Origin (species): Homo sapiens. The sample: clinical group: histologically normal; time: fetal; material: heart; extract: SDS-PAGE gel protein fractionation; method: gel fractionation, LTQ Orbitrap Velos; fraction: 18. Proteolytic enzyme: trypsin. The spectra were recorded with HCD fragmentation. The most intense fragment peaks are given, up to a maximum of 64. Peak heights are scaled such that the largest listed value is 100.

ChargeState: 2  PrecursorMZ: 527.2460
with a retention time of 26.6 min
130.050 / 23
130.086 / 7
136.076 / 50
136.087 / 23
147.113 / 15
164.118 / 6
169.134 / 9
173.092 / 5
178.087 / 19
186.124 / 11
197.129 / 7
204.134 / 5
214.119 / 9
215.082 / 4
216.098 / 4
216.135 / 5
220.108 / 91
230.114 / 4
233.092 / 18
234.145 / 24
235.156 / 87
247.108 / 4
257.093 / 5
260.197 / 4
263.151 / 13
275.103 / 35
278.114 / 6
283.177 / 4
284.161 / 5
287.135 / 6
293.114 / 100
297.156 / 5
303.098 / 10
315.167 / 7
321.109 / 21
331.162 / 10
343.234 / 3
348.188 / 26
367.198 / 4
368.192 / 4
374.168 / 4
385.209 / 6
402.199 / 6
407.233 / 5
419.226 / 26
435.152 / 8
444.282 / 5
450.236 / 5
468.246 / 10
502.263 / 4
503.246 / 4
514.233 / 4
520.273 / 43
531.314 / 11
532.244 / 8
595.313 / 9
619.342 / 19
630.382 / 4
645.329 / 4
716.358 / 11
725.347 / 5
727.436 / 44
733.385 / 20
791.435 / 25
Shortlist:
- (ac)-DYNVTANSK [secure]
Modifications: acetylation on the N-terminus | Calculated monoisotopic mass: 1052.4775 Da | Mass error: -0.0 ppm | Intensity explained: 49% | Observed mass: 1052.477 Da
Identified fragments: [(293.114, "a2"), (136.076, "imm. Y"), (520.273, "y5"), (419.226, "y4"), (348.188, "y3"), (234.145, "y2"), (130.050, "a1"), (321.109, "b2"), (733.385, "y7"), (619.342, "y6"), (147.113, "y1"), (186.124, "int. NV-CO"), (716.358, "y7-NH3"), (331.162, "y3-NH3"), (303.098, "b2-H2O"), (214.119, "int. NV"), (435.152, "b3"), (315.167, "int. NVT"), (130.086, "y1-NH3"), (402.199, "y4-NH3"), (278.114, "int. YN"), (287.135, "int. TAN"), (216.135, "y2-H2O"), (173.092, "int. TA"), (297.156, "int. NVT-H2O"), (502.263, "y5-H2O"), (367.198, "y7^2"), (503.246, "y5-NH3"), (374.168, "int. TANS")]